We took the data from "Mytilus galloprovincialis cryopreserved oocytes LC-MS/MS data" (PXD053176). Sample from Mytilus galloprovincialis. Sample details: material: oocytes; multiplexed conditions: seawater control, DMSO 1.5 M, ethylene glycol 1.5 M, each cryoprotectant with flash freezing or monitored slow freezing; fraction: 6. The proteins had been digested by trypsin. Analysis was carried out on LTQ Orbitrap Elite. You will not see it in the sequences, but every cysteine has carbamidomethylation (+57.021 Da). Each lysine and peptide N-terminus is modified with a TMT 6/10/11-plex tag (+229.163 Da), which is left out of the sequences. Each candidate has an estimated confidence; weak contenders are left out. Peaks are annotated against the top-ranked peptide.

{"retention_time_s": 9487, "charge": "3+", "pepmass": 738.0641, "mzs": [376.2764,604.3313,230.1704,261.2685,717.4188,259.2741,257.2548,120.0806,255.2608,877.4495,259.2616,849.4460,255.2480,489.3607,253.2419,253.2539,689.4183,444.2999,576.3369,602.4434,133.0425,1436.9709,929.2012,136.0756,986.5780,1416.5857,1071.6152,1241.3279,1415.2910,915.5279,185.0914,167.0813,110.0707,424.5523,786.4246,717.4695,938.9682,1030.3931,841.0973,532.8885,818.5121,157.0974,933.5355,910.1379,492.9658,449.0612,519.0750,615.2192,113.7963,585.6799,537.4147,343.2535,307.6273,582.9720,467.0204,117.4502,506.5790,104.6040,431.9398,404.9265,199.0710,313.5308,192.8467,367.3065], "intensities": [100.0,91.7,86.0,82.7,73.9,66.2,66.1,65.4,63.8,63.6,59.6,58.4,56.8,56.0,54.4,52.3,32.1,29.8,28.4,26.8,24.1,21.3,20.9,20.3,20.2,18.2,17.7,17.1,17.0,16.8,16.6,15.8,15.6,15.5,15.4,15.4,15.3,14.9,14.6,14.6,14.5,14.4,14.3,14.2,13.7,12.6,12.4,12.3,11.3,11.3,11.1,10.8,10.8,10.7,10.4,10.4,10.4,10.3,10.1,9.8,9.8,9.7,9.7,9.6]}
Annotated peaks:
376.28  y1
489.36  y2
602.44  y3
717.47  y4
818.51  y5
933.54  y6
576.34  y8 2+
343.25  b1
444.30  b2
604.33  b3
717.42  b4
877.45  b5
915.53  y6-H2O
986.58  y7-H2O
689.42  a4
849.45  a5
120.08  Imm-F
133.04  Imm-C(cam)
230.17  intact tag
Proposed peptide: ITCLCPSFADTDIIK
Probability correct: 99%
Theoretical neutral mass: 2211.1685 Da
Mass error: +0.9 ppm
Backbone bonds with an ion: 12 of 14
Protein's organism: Mytilus galloprovincialis